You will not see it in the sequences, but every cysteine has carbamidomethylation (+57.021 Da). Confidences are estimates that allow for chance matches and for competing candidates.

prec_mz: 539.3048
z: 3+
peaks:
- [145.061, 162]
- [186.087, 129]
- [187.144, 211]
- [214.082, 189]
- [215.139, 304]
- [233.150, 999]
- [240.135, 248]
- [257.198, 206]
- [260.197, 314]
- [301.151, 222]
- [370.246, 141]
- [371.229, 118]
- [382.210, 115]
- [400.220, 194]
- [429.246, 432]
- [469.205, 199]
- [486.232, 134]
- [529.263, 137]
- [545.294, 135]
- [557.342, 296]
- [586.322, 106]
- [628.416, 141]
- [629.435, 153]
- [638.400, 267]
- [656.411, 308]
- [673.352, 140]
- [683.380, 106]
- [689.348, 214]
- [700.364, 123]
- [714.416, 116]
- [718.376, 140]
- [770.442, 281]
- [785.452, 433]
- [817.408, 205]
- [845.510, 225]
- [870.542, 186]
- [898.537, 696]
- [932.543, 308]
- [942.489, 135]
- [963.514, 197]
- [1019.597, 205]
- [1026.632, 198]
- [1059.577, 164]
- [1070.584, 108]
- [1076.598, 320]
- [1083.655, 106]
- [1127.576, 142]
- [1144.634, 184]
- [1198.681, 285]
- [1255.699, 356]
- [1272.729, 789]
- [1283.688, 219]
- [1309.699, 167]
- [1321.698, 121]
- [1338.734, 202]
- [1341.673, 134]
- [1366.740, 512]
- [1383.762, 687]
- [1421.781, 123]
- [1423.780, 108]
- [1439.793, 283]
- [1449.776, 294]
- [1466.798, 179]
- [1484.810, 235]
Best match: KKGDKVEIKGDGQTL [99%]
Molecular formula: C69H122N20O24
Calculated monoisotopic mass: 1614.8941 Da
Mass error: -0.9 ppm
Bond coverage: 12 of 14
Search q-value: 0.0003
Protein match: protein-synthesizing GTPase (tufm-2, G5EDF5)
Organism: Caenorhabditis elegans
Stretches of unproven order: G3-D4
Labelled peaks: 186.087 int(GQ), 215.139 y2-H2O, 233.150 y2, 257.198 b2, 301.151 int(KGD), 371.229 int(EIK), 400.220 y4-H2O, 429.246 b4, 557.342 b5, 628.416 a6, 638.400 b6-H2O, 656.411 b6, 683.380 b13-H2O 2+, 700.364 y7-H2O, 718.376 y7, 785.452 b7, 870.542 a8, 898.537 b8, 942.489 y9-H2O, 1026.632 b9, 1059.577 y10, 1083.655 b10, 1198.681 b11, 1255.699 b12, 1366.740 b13-NH3, 1383.762 b13, 1466.798 b14-H2O, 1484.810 b14

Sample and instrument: The origin of the sample is Caenorhabditis elegans. Recorded for this sample: strain: syp-4::ha(ie29); gfp::cosa-1(meIs8); genotype: HA-tagged SYP-4, GFP-tagged COSA-1; material: meiotic nuclei from germline; time: young adult (48 hours after L1); medium: peptone-enriched nematode growth medium with E. coli OP50; treatment: bait: anti-HA antibody (SYP-4::HA); extract: anti-HA immunoprecipitation, in-gel digestion. Digestion of the proteins employed chymotrypsin.